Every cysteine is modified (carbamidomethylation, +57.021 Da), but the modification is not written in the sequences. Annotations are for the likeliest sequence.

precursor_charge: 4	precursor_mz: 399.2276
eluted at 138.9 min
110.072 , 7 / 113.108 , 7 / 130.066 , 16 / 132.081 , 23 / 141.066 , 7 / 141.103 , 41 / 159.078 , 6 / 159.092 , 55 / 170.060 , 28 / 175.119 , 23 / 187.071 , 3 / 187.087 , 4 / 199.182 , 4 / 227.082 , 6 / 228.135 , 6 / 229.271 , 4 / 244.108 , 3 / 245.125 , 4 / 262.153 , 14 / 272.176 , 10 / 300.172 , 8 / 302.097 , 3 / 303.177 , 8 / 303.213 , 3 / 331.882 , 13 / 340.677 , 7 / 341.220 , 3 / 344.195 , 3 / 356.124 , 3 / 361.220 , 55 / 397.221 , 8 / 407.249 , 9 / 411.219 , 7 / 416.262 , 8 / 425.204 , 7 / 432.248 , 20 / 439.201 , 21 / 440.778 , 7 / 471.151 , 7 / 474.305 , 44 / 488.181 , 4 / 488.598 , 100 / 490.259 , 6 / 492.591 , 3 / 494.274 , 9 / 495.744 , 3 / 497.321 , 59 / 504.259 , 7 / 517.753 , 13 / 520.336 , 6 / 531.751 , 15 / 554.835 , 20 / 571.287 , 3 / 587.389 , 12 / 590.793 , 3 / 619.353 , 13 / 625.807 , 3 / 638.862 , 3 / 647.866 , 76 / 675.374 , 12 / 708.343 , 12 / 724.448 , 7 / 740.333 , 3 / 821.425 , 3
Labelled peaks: [(175.119, "y1 +R"), (262.153, "y2 +S"), (361.220, "y3 +V"), (474.305, "y4 +I"), (587.389, "y5 +L"), (724.448, "y6 +H"), (440.778, "y7++ +R"), (497.321, "y8++ +L"), (331.882, "y8+++"), (554.835, "y9++ +D"), (619.353, "y10++ +E"), (647.866, "y11++ +G"), (432.248, "y11+++"), (494.274, "y12+++ +W"), (300.172, "b2 +IW"), (504.259, "b8++"), (245.125, "y2-NH3"), (344.195, "y3-NH3"), (638.862, "y11-H2O++"), (495.744, "b8-NH3++"), (272.176, "a2"), (159.078, "int(GE-CO)"), (187.071, "int(GE)"), (244.108, "int(WG)"), (302.097, "int(GED)"), (488.181, "int(WGED)"), (520.336, "int(LRHL)"), (110.072, "imm(H)"), (159.092, "imm(W)")]
ID: IWGEDLRHLIVSR
Probability: 99%
Modified residues: none | Error: +1.6 ppm | Bond coverage: 12 of 12 | Protein's organism: Mus musculus | Neutral mass: 1592.881 Da

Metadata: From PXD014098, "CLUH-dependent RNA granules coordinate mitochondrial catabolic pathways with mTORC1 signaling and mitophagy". This one is from Mus musculus. The sample: material: primary hepatocytes; genotype: liver-specific Cluh knockout. The protein sample was treated with trypsin for digestion. How were the spectra acquired? On Q Exactive, using HCD.